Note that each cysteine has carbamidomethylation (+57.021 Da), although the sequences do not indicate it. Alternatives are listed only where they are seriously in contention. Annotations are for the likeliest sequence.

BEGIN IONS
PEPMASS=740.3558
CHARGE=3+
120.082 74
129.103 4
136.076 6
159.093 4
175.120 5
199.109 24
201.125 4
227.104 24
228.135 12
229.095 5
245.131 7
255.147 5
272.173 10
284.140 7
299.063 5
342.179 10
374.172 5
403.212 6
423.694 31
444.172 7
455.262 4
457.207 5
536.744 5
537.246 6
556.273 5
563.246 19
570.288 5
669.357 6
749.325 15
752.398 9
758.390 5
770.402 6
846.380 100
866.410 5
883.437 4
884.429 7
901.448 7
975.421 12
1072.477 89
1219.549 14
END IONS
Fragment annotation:
120.082	Imm-F
159.093	Imm-W
175.120	y1
199.109	internal PE-CO
201.125	internal VT
227.104	internal PE
228.135	b2
229.095	internal NN
245.131	internal FP
255.147	y2-NH3
272.173	y2
284.140	internal PW
342.179	b3
374.172	internal FPE
403.212	y3
423.694	y6^2
444.172	internal PWC
455.262	b4
457.207	internal NNLD
536.744	y8^2
537.246	y8^2 13C
563.246	y4
570.288	b5
669.357	b6
749.325	y5
752.398	b7-H2O
770.402	b7
846.380	y6
883.437	b8-H2O
884.429	b8-NH3
901.448	b8
975.421	y7
1072.477	y8
1219.549	y9
Matches:
  INNLDVTMVFPEPWCMPR, confident, 99%
Chemical formula: C99H151N25O27S3
Theoretical neutral mass: 2218.0373 Da
Precursor mass error: +3.7 ppm
Intensity explained: 95%
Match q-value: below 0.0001
Observed mass: 2218.046 Da

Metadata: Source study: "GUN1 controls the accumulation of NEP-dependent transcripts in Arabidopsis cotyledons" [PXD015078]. The sample was obtained from Arabidopsis thaliana. Conditions of this sample: strain: Col-0; genotype: wild type; material: seedlings (cotyledons); treatment: lincomycin; time: 6 days after sowing; extract: soluble protein fraction. Protein cleavage by trypsin. Acquisition was done on Q Exactive.